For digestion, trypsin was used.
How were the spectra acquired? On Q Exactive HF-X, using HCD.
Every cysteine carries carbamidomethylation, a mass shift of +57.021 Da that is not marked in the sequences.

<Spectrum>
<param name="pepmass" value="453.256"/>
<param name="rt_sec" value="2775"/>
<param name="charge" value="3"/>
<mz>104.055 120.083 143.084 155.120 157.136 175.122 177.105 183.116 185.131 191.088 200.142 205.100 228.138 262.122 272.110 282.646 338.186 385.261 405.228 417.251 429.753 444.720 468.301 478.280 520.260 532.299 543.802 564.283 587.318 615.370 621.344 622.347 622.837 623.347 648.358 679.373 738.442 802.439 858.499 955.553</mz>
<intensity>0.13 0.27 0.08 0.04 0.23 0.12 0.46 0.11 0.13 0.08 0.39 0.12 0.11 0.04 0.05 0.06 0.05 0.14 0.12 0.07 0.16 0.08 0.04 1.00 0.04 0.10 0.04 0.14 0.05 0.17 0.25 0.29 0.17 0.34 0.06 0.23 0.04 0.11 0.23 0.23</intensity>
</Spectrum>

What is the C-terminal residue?
Arginine [R].

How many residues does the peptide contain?
Residue count: 12.

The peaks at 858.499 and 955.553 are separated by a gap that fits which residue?
A gap of 97.054 fits proline (P), residue mass 97.053.

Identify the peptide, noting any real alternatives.
#1 IASMPPLKDVMR, probability 0.99

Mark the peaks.
Imm-M at 104.055, a2 at 157.136, y1 at 175.122, b2 at 185.131, y7++ at 429.753, y8++ at 478.280, y4 at 520.260, y9++ at 543.802, y10++ at 587.318, y11++ at 622.837, y5 at 648.358, y7 at 858.499, y8 at 955.553

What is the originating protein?
Putative pyruvate oxidase, thiamin-dependent, FAD-binding (BTBSAS_160025, A0A2X0Q197, Brochothrix thermosphacta), residues 562 to 573; number of other genes with the same peptide: 1.

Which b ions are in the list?
b2.

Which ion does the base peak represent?
That peak, m/z 478.280, is y8++: the last 8 residues (PPLKDVMR), charge 2+.

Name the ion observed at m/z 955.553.
It is y8 at m/z 955.553: the last 8 residues (PPLKDVMR), charge 1+.